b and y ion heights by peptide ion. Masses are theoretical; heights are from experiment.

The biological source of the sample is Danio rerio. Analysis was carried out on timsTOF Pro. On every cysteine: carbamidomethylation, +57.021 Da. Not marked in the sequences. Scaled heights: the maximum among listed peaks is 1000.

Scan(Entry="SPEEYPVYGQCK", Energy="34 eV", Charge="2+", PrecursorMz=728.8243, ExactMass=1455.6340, mass=[185.092, 307.143, 314.135, 435.202, 443.177, 492.223, 606.241, 655.287, 703.293, 754.355, 802.362, 851.408, 965.425, 1014.471, 1022.447, 1143.514, 1272.557], rel=[125, 153, 342, 150, 1000, 514, 403, 431, 131, 240, 236, 907, 35, 278, 35, 109, 32], ann=["b_2", "y_2", "b_3", "y_3", "b_4", "y_4", "b_5", "y_5", "b_6", "y_6", "b_7", "y_7", "b_8", "y_8", "b_9", "y_9", "y_10"])

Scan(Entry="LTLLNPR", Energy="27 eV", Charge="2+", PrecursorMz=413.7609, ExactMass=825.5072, mass=[215.139, 272.172, 386.215, 499.299, 612.383, 713.430], rel=[133, 241, 454, 1000, 294, 307], ann=["b_2", "y_2", "y_3", "y_4", "y_5", "y_6"])

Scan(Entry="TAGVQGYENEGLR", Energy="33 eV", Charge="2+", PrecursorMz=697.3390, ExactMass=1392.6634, mass=[230.114, 329.182, 345.224, 457.241, 474.267, 514.262, 588.310, 677.325, 717.353, 806.368, 880.416, 920.411, 937.437, 1049.453, 1065.496, 1164.564, 1221.586], rel=[833, 625, 167, 583, 778, 569, 792, 500, 583, 125, 819, 292, 861, 125, 1000, 361, 347], ann=["b_3", "b_4", "y_3", "b_5", "y_4", "b_6", "y_5", "b_7", "y_6", "b_8", "y_7", "b_9", "y_8", "b_10", "y_9", "y_10", "y_11"])

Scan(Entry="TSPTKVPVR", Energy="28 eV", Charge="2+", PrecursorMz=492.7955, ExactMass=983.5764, mass=[274.187, 371.240, 387.187, 470.309, 515.282, 598.404, 614.351, 699.451, 796.504, 810.472], rel=[142, 1000, 136, 466, 147, 369, 136, 451, 493, 212], ann=["y_2", "y_3", "b_4", "y_4", "b_5", "y_5", "b_6", "y_6", "y_7", "b_8"])

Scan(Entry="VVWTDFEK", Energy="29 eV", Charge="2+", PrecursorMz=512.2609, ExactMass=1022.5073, mass=[276.155, 385.223, 423.224, 486.271, 538.251, 601.298, 639.298, 748.366, 825.378, 924.446], rel=[164, 75, 411, 68, 1000, 164, 582, 212, 596, 301], ann=["y_2", "b_3", "y_3", "b_4", "y_4", "b_5", "y_5", "b_6", "y_6", "y_7"])

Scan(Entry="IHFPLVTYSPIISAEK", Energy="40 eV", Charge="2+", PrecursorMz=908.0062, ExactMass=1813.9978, mass=[251.150, 276.155, 347.193, 398.219, 434.225, 495.271, 547.309, 608.355, 707.424, 757.445, 808.472, 844.477, 971.535, 1007.541, 1058.567, 1108.589, 1155.620, 1207.657, 1268.704, 1320.741, 1381.788, 1417.794, 1539.857, 1564.862], rel=[82, 57, 82, 1000, 150, 87, 42, 33, 55, 109, 83, 68, 18, 17, 15, 62, 17, 63, 90, 18, 87, 100, 37, 33], ann=["b_2", "y_2", "y_3", "b_3", "y_4", "b_4", "y_5", "b_5", "b_6", "y_7", "b_7", "y_8", "b_8", "y_9", "b_9", "y_10", "b_10", "y_11", "b_11", "y_12", "b_12", "y_13", "b_14", "y_14"])

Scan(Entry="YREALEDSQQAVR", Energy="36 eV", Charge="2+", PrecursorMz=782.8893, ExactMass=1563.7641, mass=[320.172, 449.214, 473.283, 520.251, 688.374, 762.378, 803.401, 877.405, 932.443, 1045.527], rel=[600, 720, 580, 180, 900, 380, 440, 1000, 520, 580], ann=["b_2", "b_3", "y_4", "b_4", "y_6", "b_6", "y_7", "b_7", "y_8", "y_9"])

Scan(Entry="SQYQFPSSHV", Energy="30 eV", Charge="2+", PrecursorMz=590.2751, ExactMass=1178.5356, mass=[216.098, 255.145, 342.177, 379.161, 429.209, 507.220, 526.262, 654.288, 673.330, 751.341, 801.389, 925.405, 964.452], rel=[460, 664, 372, 540, 451, 221, 1000, 89, 89, 239, 274, 230, 195], ann=["b_2", "y_2", "y_3", "b_3", "y_4", "b_4", "y_5", "b_5", "y_6", "b_6", "y_7", "b_8", "y_8"])

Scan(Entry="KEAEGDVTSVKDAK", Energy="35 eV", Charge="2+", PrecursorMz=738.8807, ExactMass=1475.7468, mass=[218.150, 329.182, 333.177, 458.225, 461.272, 515.246, 560.340, 630.273, 647.372, 729.341, 748.420, 830.389, 847.488, 917.421, 962.515, 1016.490, 1019.537, 1144.584, 1148.579, 1219.616, 1259.611, 1330.649, 1348.659], rel=[536, 544, 1000, 520, 704, 344, 192, 544, 288, 424, 528, 80, 200, 216, 72, 192, 80, 240, 320, 80, 72, 216, 208], ann=["y_2", "b_3", "y_3", "b_4", "y_4", "b_5", "y_5", "b_6", "y_6", "b_7", "y_7", "b_8", "y_8", "b_9", "y_9", "b_10", "y_10", "b_11", "y_11", "y_12", "b_12", "b_13", "y_13"])

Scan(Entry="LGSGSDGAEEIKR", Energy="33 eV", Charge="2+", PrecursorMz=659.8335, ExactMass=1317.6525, mass=[258.145, 303.214, 402.198, 517.225, 545.341, 674.383, 745.420, 774.326, 802.442, 903.369, 917.469, 1004.501, 1061.522, 1148.554], rel=[831, 441, 153, 746, 983, 1000, 491, 169, 627, 305, 746, 441, 356, 305], ann=["b_3", "y_2", "b_5", "b_6", "y_4", "y_5", "y_6", "b_9", "y_7", "b_10", "y_8", "y_9", "y_10", "y_11"])

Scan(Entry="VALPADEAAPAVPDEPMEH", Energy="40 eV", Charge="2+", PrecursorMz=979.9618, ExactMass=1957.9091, mass=[284.197, 381.250, 452.287, 513.213, 567.314, 642.255, 696.356, 767.393, 838.430, 854.335, 935.483, 953.403, 1105.589, 1121.493, 1192.530, 1263.567], rel=[547, 170, 1000, 94, 123, 226, 179, 377, 94, 547, 358, 387, 236, 104, 189, 85], ann=["b_3", "b_4", "b_5", "y_4", "b_6", "y_5", "b_7", "b_8", "b_9", "y_7", "b_10", "y_8", "b_12", "y_10", "y_11", "y_12"])

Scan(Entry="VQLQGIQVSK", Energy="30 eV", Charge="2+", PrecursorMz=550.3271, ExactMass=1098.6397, mass=[228.134, 234.145, 333.213, 341.218, 461.272, 469.277, 526.298, 574.356, 631.377, 639.382, 759.436, 767.441, 866.509, 872.520, 1000.579], rel=[872, 1000, 526, 500, 513, 333, 590, 128, 744, 231, 628, 231, 295, 282, 346], ann=["b_2", "y_2", "y_3", "b_3", "y_4", "b_4", "b_5", "y_5", "y_6", "b_6", "y_7", "b_7", "b_8", "y_8", "y_9"])

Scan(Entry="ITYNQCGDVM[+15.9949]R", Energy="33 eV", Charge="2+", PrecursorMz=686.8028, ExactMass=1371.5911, mass=[215.139, 322.154, 378.202, 421.223, 492.245, 536.250, 593.271, 620.304, 753.302, 780.334, 881.360, 995.403, 1051.451, 1158.467, 1259.514], rel=[378, 459, 234, 396, 189, 504, 1000, 514, 604, 387, 549, 378, 126, 198, 81], ann=["b_2", "y_2", "b_3", "y_3", "b_4", "y_4", "y_5", "b_5", "y_6", "b_6", "y_7", "y_8", "b_9", "y_9", "y_10"])